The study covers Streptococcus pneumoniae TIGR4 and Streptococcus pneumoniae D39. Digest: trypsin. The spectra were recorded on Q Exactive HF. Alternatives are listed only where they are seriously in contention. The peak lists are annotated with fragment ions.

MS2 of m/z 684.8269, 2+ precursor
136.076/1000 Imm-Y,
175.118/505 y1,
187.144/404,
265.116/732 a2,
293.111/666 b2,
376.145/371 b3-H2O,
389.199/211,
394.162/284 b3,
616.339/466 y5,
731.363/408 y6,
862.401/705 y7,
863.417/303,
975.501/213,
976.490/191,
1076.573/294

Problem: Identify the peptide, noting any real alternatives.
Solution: YETIMDQVVDR
Match confidence: 0.99

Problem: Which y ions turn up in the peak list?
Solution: y1, y5, y6 and y7.

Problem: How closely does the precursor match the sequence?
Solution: theoretical_mz=684.8268; error=+0.1 ppm.